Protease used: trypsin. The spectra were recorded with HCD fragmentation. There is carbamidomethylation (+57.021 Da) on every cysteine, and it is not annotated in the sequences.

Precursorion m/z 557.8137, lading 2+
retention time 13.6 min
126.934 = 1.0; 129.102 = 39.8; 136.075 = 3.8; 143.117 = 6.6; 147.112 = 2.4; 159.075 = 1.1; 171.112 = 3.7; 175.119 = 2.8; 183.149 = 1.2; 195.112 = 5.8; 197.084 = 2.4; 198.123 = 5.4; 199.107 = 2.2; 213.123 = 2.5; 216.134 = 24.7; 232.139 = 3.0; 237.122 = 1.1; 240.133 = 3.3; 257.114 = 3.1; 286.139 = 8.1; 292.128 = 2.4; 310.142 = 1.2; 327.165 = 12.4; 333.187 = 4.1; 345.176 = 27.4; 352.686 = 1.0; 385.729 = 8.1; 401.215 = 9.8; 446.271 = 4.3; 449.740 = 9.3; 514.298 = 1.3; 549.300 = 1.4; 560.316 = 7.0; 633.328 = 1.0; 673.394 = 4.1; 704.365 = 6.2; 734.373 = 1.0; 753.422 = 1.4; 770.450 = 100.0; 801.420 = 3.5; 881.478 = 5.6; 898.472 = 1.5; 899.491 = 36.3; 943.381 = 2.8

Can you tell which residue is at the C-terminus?
Arginine, symbol R.

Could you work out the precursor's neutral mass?
Take the m/z, subtract 1.00728, multiply what remains by 2, and you get 1113.613 Da.

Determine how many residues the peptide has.
10 residues.

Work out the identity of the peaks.
ion	m/z
y1 +R	175.12
y2 +G	232.14
y3 +T	333.19
y4 +L	446.27
y5 +N	560.32
y6 +L	673.39
y7 +P	770.45
y7++	385.73
y8 +E	899.49
y9++ +K	514.30
b2 +SK	216.13
b3 +E	345.18
y7-NH3	753.42
y8-H2O	881.48
b2-H2O	198.12
b2-NH3	199.11
b3-H2O	327.17
p-NH3++	549.30
internal-TG	159.08

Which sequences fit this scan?
SKEPLNLTGR - 99%

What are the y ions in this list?
y1, y2, y3, y4, y5, y6, y7, y8 and y9.

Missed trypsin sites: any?
Cleavage did not occur after K2; the total is 1.

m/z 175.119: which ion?
The peak at m/z 175.119 comes from y1, that is, the last residue (R), charge 1+.

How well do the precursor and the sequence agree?
Theoretical m/z 557.8144; mass error -1.2 ppm.